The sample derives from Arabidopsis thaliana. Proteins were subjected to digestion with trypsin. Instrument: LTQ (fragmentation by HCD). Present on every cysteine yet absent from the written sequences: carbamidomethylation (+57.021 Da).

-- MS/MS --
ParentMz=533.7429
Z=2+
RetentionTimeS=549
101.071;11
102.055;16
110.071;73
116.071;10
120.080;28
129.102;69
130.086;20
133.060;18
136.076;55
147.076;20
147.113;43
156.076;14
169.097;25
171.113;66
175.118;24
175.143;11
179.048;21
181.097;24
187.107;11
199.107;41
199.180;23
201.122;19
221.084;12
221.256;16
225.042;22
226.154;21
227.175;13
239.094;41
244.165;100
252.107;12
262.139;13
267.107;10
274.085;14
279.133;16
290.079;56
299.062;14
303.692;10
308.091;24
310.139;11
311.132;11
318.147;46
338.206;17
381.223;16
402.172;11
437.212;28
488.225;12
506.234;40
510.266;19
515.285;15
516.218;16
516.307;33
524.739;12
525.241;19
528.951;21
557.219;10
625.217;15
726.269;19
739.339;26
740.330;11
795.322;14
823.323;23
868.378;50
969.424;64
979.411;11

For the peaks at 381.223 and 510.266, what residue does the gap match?
A difference of 129.043 is observed; it matches glutamate (E), residue mass 129.043.

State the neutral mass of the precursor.
Neutral mass = 2 × (m/z − 1.00728) = 1065.471 Da.

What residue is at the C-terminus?
K = lysine.

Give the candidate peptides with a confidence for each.
PTENDEHPK, probability 99%

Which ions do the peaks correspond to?
147.113 = y1 +K; 244.165 = y2 +P; 381.223 = y3 +H; 510.266 = y4 +E; 739.339 = y6 +ND; 868.378 = y7 +E; 969.424 = y8 +T; 199.107 = b2 +PT; 557.219 = b5 +END; 823.323 = b7 +EH; 129.102 = y1-18; 130.086 = y1-17; 226.154 = y2-18; 181.097 = b2-18; 310.139 = b3-18; 171.113 = a2; 795.322 = a7; 524.739 = parent-18^2+; 102.055 = immonium E; 110.071 = immonium H